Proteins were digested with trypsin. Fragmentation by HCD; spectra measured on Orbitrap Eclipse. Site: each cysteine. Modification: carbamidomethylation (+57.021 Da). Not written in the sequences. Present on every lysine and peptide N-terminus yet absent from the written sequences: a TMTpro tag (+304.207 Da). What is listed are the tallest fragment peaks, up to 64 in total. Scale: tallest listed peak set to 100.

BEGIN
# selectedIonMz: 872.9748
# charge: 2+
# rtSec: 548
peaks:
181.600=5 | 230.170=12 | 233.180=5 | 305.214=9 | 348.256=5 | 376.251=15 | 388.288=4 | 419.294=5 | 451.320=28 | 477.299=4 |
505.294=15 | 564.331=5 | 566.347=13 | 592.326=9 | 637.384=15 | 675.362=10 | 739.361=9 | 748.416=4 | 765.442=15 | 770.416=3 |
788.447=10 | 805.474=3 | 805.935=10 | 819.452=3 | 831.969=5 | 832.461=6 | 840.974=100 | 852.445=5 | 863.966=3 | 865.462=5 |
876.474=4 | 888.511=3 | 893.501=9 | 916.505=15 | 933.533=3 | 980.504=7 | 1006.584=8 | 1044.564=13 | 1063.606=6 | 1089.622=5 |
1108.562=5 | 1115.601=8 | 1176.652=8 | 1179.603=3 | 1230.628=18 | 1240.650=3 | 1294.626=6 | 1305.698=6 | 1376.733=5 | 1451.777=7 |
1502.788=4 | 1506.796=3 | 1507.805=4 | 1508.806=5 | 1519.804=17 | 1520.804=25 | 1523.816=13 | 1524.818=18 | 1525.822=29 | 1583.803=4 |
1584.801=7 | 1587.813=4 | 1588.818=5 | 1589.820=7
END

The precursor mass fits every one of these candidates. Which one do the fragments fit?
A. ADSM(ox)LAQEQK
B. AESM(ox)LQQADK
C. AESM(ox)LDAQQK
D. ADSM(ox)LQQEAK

B - AESM(ox)LQQADK. Count of matched b and y ions: 3 for A, 16 for B, 10 for C and 3 for D.

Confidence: 99%
Fragment ions:
y1	451.320
y2	566.347
y3	637.384
y4	765.442
y5	893.501
y6	1006.584
y8	1240.650
b1	376.251
b2	505.294
b3	592.326
b4	739.361
b5	852.445
b6	980.504
b7	1108.562
b8	1179.603
b9	1294.626
y4-17	748.416
y5-17	876.474
y7-64	1089.622
y8-64	1176.652
y9-64	1305.698
b4-64	675.362
b5-64	788.447
b6-64	916.505
b7-64	1044.564
b8-64	1115.601
b9-64	1230.628
a1	348.256
a2	477.299
a3	564.331
parent-64^2	840.974
parent-18^2	863.966
cleaved tag	305.214